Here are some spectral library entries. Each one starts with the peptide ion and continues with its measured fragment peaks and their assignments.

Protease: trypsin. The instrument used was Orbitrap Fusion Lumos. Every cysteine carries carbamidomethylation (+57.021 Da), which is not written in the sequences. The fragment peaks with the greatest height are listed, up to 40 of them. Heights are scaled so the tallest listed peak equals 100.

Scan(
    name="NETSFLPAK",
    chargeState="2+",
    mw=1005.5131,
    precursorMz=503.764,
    MZ=np.array([102.05, 110.07, 120.08, 129.10, 130.09, 136.08, 147.11, 157.13, 159.11, 175.12, 183.15, 185.13, 199.07, 216.10, 218.15, 225.10, 226.08, 235.11, 244.09, 260.11, 260.20, 272.17, 285.14, 315.20, 318.14, 409.23, 428.28, 447.72, 538.27, 557.29, 636.35, 651.36, 662.39, 688.33, 722.36, 759.36, 763.43, 823.40, 894.44, 902.46]),
    intensity=np.array([10, 24, 13, 21, 7, 8, 19, 19, 7, 7, 7, 9, 12, 30, 7, 9, 14, 7, 24, 7, 6, 7, 8, 100, 10, 10, 15, 7, 9, 10, 14, 9, 28, 17, 14, 14, 41, 22, 12, 7]),
    ion=["immonium E", "", "immonium F", "y1-H2O", "y1-NH3", "", "y1", "", "", "", "", "", "", "a2", "y2", "", "b2-H2O", "int. SF", "b2", "", "", "", "", "y3", "", "", "y4", "", "", "", "", "", "y6", "", "", "", "y7", "", "", ""]
)
Estimated confidence: 0.99